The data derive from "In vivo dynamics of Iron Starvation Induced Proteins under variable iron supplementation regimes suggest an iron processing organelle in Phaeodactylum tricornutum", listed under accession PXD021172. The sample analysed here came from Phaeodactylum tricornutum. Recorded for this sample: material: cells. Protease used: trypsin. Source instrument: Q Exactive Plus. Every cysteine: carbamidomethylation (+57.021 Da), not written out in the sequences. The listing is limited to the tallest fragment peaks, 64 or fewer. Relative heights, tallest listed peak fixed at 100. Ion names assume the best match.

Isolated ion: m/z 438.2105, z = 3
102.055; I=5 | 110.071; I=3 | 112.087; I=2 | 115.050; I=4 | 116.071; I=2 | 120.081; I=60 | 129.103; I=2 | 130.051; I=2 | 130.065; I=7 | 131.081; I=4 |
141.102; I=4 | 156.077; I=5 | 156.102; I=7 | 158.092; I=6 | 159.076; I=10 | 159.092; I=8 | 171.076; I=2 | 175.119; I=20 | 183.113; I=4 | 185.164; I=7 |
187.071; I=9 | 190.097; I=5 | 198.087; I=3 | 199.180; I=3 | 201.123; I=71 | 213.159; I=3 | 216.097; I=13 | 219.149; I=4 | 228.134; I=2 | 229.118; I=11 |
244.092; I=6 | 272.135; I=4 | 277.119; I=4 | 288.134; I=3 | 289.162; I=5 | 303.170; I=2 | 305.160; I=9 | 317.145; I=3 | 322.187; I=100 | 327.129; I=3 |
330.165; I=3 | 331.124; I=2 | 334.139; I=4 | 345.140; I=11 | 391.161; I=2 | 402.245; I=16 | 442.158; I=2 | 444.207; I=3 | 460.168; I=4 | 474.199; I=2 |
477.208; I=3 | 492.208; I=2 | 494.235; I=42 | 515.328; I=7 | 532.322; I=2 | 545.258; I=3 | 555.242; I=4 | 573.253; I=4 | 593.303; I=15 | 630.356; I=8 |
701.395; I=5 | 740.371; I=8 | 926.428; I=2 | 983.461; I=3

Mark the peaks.
m/z 102.055: immonium E
m/z 112.087: immonium R-NH3
m/z 115.050: int. GG
m/z 120.081: immonium F
m/z 131.081: int. TG-CO
m/z 158.092: y1-NH3
m/z 159.076: int. TG
m/z 175.119: y1
m/z 187.071: int. GE
m/z 198.087: int. TGG-H2O
m/z 201.123: a2
m/z 216.097: int. TGG
m/z 229.118: b2
m/z 244.092: int. GGE
m/z 277.119: int. EF
m/z 305.160: y2-NH3
m/z 322.187: y2
m/z 330.165: b3
m/z 334.139: int. GEF
m/z 345.140: int. TGGE
m/z 391.161: int. GGEF
m/z 444.207: b5
m/z 477.208: y4-NH3
m/z 494.235: y4
m/z 545.258: a6
m/z 555.242: b6-H2O
m/z 573.253: b6
m/z 593.303: y5
m/z 740.371: y6
m/z 926.428: y8
m/z 983.461: y9

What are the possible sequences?
DITGGEFVGDFR, 99%
Apparently also in the isolation window: VINTWADIINR [z=3] - b2 213.159, y2 289.162, y3 402.245, y4 515.328, y5 630.356, y6 701.395